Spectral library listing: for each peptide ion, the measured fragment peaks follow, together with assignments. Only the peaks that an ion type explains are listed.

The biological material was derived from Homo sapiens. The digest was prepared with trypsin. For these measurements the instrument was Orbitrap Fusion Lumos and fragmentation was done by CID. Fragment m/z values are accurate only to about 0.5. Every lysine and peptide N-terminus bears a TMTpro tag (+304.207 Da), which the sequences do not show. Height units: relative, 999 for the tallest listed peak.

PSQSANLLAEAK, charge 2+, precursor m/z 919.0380
mass_to_charge = 451.20 | ab = 599 | label = y1
mass_to_charge = 489.20 | ab = 170 | label = b2
mass_to_charge = 522.20 | ab = 676 | label = y2
mass_to_charge = 617.20 | ab = 281 | label = b3
mass_to_charge = 651.27 | ab = 560 | label = y3
mass_to_charge = 704.20 | ab = 199 | label = b4
mass_to_charge = 722.33 | ab = 797 | label = y4
mass_to_charge = 775.20 | ab = 260 | label = b5
mass_to_charge = 835.33 | ab = 471 | label = y5
mass_to_charge = 861.33 | ab = 157 | label = a6
mass_to_charge = 889.40 | ab = 372 | label = b6
mass_to_charge = 909.93 | ab = 352 | label = p-H2O 2+
mass_to_charge = 948.33 | ab = 238 | label = y6
mass_to_charge = 1002.40 | ab = 646 | label = b7
mass_to_charge = 1062.47 | ab = 315 | label = y7
mass_to_charge = 1115.40 | ab = 892 | label = b8
mass_to_charge = 1133.53 | ab = 201 | label = y8
mass_to_charge = 1186.47 | ab = 674 | label = b9
mass_to_charge = 1187.40 | ab = 138 | label = b9 M+1
mass_to_charge = 1220.53 | ab = 367 | label = y9
mass_to_charge = 1315.53 | ab = 999 | label = b10
mass_to_charge = 1316.60 | ab = 139 | label = b10 M+1
mass_to_charge = 1386.53 | ab = 598 | label = b11
Est. probability: 0.99